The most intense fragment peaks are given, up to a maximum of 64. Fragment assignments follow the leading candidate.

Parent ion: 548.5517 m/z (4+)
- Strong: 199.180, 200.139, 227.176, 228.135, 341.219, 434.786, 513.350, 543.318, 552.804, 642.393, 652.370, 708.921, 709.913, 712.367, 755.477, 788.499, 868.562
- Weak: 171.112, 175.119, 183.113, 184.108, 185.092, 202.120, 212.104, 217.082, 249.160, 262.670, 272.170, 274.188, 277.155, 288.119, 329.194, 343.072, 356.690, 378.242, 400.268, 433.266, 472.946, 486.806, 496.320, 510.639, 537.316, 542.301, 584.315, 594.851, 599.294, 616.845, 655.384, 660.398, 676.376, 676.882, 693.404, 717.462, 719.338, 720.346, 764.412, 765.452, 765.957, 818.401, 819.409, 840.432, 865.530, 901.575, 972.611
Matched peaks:
717.462  y6
788.499  y7 +A
901.575  y8 +L
972.611  y9 +A
594.851  y11++ +SE
676.376  y12++ +Y
228.135  b2 +LN
584.315  b5 +REA
712.367  b6 +Q
356.690  b6++
840.432  b7 +Q
184.108  b3-NH3++
200.139  a2
288.119  internal SEA
676.882  y12++ isotope
Proposed peptide: LNREAQQYSEALASTRILK
Probability correct: 99%
Theoretical neutral mass: 2190.1757 Da | Bonds covered: 9 of 18 | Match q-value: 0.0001 | Protein match: Golgi-associated plant pathogenesis-related protein 1 (Glipr2, Q9CYL5) | Position in protein: 35-53 | Taxon: Mus musculus | Order not fixed by the main ion series: L1-N2, R3-A5, S9-E10, S14-K19
Further peaks fit a co-eluting peptide: NLILELKPR [z=2] - y1 175.119, y2 272.170, b3 341.219, y3 400.268, y4 513.350, y5 642.393, y6 755.477, y7 868.562

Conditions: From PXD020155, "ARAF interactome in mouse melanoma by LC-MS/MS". The sample comes from Mus musculus. Conditions of this sample: strain: NRAS-mutated mouse melanoma cells; material: cultured melanoma cells; medium: HAM F-12 with 10% fetal bovine serum; extract: anti-ARAF immunoprecipitation, on-bead tryptic digest. Digestion: trypsin. The instrument was Q Exactive HF-X, and the fragmentation method was HCD.